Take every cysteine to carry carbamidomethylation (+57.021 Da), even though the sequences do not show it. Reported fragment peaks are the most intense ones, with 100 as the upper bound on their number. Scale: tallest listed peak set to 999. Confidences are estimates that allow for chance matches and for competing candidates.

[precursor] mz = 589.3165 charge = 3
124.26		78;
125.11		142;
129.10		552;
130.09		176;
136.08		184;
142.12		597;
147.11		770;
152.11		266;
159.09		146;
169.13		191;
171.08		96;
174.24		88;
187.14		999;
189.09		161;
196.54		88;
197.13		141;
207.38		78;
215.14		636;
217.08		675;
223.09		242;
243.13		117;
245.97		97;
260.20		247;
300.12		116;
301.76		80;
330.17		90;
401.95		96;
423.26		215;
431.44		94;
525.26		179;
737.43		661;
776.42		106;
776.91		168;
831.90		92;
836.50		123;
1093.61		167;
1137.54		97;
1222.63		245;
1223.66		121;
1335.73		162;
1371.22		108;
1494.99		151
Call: LTSEIEEQVWKYLK (99%)
Calculated monoisotopic mass: 1764.9298 Da; Error: -1.2 ppm; Matched intensity: 68%; Bonds covered: 9 of 13; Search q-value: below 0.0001; Source protein: Methylmalonyl-CoA mutase, large subunit (mut, A0A060HUM7); Position in protein: 389-402
Fragment matches:
* 147.11 = y1
* 260.20 = y2
* 423.26 = y3
* 737.43 = y5
* 836.50 = y6
* 1093.61 = y8
* 1222.63 = y9
* 1335.73 = y10
* 776.42 = y12^2+
* 215.14 = b2
* 129.10 = y1-H2O
* 130.09 = y1-NH3
* 197.13 = b2-H2O
* 187.14 = a2
* 171.08 = internal-TS-H2O
* 189.09 = internal-TS
* 217.08 = internal-SE
* 243.13 = internal-EI
* 330.17 = internal-SEI
* 136.08 = imm. Y
* 159.09 = imm. W

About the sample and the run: Species sampled: Nitrososphaera viennensis EN76. Conditions of this sample: strain: EN76; material: cells; treatment: copper limitation (TETA chelator); time: 13 days; extract: TRIzol protein extract. The digestion used trypsin. These spectra were measured on Q Exactive Plus. Fragment m/z values are singly charged equivalents where a charge could be assigned, and as recorded otherwise.